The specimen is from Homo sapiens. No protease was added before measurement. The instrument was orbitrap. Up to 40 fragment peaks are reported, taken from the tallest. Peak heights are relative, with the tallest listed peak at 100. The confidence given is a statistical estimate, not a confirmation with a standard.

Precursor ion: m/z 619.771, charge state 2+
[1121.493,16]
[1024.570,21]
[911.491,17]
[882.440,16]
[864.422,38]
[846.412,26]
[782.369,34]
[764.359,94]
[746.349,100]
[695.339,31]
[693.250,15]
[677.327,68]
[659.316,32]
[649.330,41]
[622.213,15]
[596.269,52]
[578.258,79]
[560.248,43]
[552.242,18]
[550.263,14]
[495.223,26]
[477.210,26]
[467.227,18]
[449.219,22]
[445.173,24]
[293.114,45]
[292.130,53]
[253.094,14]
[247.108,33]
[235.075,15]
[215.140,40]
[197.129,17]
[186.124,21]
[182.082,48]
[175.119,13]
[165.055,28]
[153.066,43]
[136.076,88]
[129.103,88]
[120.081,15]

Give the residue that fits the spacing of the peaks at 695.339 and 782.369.
The two peaks differ by 87.030; this matches serine (S), residue mass 87.032.

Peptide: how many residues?
Number of residues: 10.

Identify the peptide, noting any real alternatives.
ELDHTVSM[+15.9949]QY
Assignment confidence: 0.99
Alternatives: none found

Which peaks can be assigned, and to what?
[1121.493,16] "?"
[1024.570,21] "?"
[911.491,17] "?"
[882.440,16] "?"
[864.422,38] "?"
[846.412,26] "?"
[782.369,34] "b7"
[764.359,94] "b7-H2O"
[746.349,100] "?"
[695.339,31] "b6"
[693.250,15] "?"
[677.327,68] "b6-H2O"
[659.316,32] "?"
[649.330,41] "?"
[622.213,15] "?"
[596.269,52] "b5"
[578.258,79] "b5-H2O"
[560.248,43] "?"
[552.242,18] "?"
[550.263,14] "?"
[495.223,26] "b4"
[477.210,26] "b4-H2O"
[467.227,18] "a4"
[449.219,22] "?"
[445.173,24] "?"
[293.114,45] "y2-NH3"
[292.130,53] "y2-H2O"
[253.094,14] "internal DH"
[247.108,33] "?"
[235.075,15] "internal SM[+15.9949]"
[215.140,40] "a2"
[197.129,17] "?"
[186.124,21] "?"
[182.082,48] "y1"
[175.119,13] "?"
[165.055,28] "?"
[153.066,43] "?"
[136.076,88] "Imm-Y"
[129.103,88] "?"
[120.081,15] "?"

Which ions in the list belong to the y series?
y1.

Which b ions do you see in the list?
b4, b5, b6 and b7.